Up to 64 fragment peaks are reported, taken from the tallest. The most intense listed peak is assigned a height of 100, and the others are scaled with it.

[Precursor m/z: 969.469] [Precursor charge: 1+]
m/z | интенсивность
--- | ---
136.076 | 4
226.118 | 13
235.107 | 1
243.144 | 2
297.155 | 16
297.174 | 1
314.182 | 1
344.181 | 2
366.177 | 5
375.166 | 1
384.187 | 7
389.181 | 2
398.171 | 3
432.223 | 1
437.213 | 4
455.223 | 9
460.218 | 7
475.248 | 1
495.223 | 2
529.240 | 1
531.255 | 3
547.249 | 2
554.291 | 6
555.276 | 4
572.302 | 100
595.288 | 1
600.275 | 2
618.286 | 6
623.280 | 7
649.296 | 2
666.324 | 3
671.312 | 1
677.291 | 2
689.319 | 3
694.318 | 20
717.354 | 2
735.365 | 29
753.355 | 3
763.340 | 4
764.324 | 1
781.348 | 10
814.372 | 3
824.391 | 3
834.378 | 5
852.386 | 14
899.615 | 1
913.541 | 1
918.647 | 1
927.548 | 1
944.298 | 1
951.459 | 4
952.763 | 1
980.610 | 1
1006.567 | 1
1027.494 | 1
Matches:
  YAYPQASAV [confident, 99%]
Chemical formula: C45H64N10O14; Share of listed intensity explained: 85%; From protein: FK506-binding protein 15 (FKBP15, Q5T1M5); Residues: 469-477; Precursor neutral mass: 968.462 Da
Peak annotations:
475.248	y5+
572.302	y6+
735.365	y7+
235.107	b2+
398.171	b3+
495.223	b4+
623.280	b5+
694.318	b6+
781.348	b7+
852.386	b8+
554.291	y6-H2O+
555.276	y6-NH3+
717.354	y7-H2O+
677.291	b6-NH3+
763.340	b7-H2O+
764.324	b7-NH3+
834.378	b8-H2O+
595.288	a5+
666.324	a6+
753.355	a7+
824.391	a8+
951.459	parent-H2O+
226.118	internal PQ
297.155	internal PQA
384.187	internal PQAS
389.181	internal YPQ
455.223	internal PQASA
460.218	internal AYPQ
136.076	imm. Y

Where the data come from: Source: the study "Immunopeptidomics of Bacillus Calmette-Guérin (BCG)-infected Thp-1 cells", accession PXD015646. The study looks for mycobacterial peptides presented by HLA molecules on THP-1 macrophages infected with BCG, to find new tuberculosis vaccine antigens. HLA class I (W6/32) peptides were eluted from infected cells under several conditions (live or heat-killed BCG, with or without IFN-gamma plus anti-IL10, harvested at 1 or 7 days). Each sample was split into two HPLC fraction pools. Sample conditions: organism: Homo sapiens infected with Mycobacterium bovis BCG; strain: THP-1; material: macrophage-like cells (PMA-differentiated); treatment: infection with BCG-GFP; extract: HLA class I-bound peptides (W6/32 immunoprecipitation); fraction: pooled even HPLC fractions. No protease step here; the peptides were measured undigested. The experiment used Orbitrap Fusion Lumos as its mass spectrometer.